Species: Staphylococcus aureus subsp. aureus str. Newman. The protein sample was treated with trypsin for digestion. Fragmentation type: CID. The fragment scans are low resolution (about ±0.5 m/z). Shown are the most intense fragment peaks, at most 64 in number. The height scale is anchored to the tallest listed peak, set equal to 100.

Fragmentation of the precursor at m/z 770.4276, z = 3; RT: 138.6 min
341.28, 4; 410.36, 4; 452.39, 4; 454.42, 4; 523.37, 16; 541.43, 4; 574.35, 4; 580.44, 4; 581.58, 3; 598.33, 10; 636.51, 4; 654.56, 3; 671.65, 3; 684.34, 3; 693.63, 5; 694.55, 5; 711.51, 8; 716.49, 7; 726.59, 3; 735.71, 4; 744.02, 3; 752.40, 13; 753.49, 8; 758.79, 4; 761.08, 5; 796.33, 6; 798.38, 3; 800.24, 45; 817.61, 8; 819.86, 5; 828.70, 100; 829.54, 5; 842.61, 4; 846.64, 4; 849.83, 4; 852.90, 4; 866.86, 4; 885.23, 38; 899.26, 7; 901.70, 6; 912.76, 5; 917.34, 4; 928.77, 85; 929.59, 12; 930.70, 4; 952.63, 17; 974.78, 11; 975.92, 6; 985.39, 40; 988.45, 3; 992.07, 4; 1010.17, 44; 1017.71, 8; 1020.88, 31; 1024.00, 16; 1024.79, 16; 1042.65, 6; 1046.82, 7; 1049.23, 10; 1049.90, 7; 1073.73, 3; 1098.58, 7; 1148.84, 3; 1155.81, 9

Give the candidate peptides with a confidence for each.
IGVALSIGGPGLIHLLNGMYDAK
Match probability: 0.99

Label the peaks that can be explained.
341.28 → b(4)
454.42 → b(5)
523.37 → b(6)-H2O
541.43 → b(6)
654.56 → b(7)
684.34 → y(6)
711.51 → b(8)
798.38 → y(7)
800.24 → y(15)^2
828.70 → y(16)^2
885.23 → y(17)^2
928.77 → y(18)^2
985.39 → y(19)^2
1017.71 → b(12)-H2O
1020.88 → y(20)^2
1024.79 → y(9)
1046.82 → b(21)^2
1098.58 → y(22)^2
1148.84 → b(13)